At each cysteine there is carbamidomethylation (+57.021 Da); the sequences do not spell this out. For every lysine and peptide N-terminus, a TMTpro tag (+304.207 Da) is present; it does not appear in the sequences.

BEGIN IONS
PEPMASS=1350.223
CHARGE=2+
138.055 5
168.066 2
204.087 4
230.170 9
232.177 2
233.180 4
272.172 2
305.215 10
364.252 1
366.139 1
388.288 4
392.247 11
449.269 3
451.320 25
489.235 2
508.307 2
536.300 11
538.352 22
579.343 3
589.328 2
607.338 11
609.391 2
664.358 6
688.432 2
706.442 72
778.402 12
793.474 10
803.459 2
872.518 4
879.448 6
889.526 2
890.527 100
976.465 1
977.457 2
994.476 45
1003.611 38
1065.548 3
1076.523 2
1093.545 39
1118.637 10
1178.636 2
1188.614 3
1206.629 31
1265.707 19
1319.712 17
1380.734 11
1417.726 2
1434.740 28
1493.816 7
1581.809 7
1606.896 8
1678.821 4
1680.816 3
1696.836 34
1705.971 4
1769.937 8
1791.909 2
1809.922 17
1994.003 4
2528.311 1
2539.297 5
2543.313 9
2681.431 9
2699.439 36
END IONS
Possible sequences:
1) SGSAGNTDVLLDFDLPSPASK (99%)
Monoisotopic mass: 2698.4311 Da
Bond coverage: 20 of 20
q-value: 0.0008
Observed mass: 2698.431 Da
Order taken from the database: none
Ion assignments: 890.527 [y6] | 706.442 [y4] | 994.476 [b8] | 1093.545 [b9] | 1003.611 [y7] | 2699.439 [parent] | 1696.836 [b14] | 1206.629 [b10] | 1434.740 [b12] | 451.320 [y1] | 538.352 [y2] | 1265.707 [y9] | 1319.712 [b11] | 1809.922 [b15] | 778.402 [b6] | 392.247 [b1] | 607.338 [b4] | 1380.734 [y10] | 536.300 [b3] | 1118.637 [y8] | 793.474 [y5] | 305.215 [intact tag] | 1606.896 [y12] | 1493.816 [y11] | 1581.809 [b13] | 664.358 [b5] | 879.448 [b7] | 1678.821 [b14-H2O] | 1705.971 [y13] | 872.518 [y6-H2O] | 1994.003 [b17] | 1065.548 [a9] | 449.269 [b2] | 1188.614 [b10-H2O] | 579.343 [a4] | 1178.636 [a10] | 609.391 [y3] | 1791.909 [b15-H2O] | 1417.726 [b12-NH3] | 688.432 [y4-H2O] | 1076.523 [b9-NH3] | 508.307 [a3] | 977.457 [b8-NH3] | 589.328 [b4-H2O] | 364.252 [a1] | 976.465 [b8-H2O]

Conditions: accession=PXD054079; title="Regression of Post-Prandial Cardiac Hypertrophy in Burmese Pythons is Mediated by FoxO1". The sample under study is from Python bivittatus. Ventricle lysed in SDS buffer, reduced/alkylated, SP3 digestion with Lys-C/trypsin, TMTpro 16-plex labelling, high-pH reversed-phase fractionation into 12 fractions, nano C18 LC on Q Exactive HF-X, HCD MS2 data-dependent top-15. Experimental condition: material: heart ventricle tissue; mixed: pooled feeding timepoints (TMT multiplex). The proteins had been digested by trypsin. Tandem mass spectra were obtained on Q Exactive HF-X. Fragment peaks have been charge-reduced to 1+ wherever their charge could be determined.